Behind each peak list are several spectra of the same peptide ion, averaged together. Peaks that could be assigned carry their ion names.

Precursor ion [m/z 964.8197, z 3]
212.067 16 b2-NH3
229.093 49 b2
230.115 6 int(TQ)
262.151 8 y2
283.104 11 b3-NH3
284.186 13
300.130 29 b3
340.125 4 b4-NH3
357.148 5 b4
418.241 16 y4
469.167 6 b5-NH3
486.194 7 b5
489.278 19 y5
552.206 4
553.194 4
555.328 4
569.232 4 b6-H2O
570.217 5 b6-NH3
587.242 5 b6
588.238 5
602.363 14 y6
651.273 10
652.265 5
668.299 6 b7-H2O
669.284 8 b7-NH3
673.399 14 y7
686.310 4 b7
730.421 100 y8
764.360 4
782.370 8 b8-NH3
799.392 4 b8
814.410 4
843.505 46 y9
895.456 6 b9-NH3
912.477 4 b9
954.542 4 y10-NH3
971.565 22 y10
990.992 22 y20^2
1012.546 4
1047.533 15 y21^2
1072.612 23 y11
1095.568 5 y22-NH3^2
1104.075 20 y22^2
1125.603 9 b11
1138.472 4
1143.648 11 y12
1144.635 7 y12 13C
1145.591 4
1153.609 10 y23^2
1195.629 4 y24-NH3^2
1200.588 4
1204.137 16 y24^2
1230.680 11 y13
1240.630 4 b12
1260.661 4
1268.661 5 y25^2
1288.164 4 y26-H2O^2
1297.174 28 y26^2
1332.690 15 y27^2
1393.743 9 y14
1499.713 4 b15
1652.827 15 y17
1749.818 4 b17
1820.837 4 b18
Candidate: NNAGETVLLGRN[+0.9840]GSDYSATQIGALAGVSR
Match confidence: confident, 99%
Formula: C120H198N38O45
Theoretical neutral mass: 2891.4373 Da
Matched intensity: 90%
Order taken from the database: G10-R11, G13-D15, G26-V27, S28-R29

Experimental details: Organism(s): Escherichia coli. The fragmentation method was HCD.